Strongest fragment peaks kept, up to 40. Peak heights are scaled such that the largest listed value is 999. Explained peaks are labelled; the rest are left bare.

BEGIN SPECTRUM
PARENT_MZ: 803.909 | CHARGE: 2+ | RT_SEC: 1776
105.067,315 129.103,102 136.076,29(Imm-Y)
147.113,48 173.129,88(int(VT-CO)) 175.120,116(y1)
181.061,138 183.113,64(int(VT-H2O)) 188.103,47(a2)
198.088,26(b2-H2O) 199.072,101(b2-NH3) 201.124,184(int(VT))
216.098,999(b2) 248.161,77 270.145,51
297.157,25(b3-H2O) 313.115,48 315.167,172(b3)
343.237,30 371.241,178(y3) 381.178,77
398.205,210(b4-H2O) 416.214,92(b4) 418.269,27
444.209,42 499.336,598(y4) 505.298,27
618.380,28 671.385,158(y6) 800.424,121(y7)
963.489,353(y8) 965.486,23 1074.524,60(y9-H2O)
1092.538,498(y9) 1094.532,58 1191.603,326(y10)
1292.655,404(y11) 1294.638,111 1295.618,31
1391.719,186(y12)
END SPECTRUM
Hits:
1. SQVTVEYEGDKPVR - confident, 99%
Modified residues: none | Monoisotopic mass: 1605.7999 Da | Cleavages seen: 10 of 13 | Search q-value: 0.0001 | Order not fixed by the main ion series: S1-Q2, G9-D10, P12-V13

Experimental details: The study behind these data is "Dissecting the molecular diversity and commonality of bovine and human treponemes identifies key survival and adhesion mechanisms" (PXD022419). The sample: organism: Treponema sp. T19; material: cell pellet. Digest: trypsin. Data acquired on Q Exactive.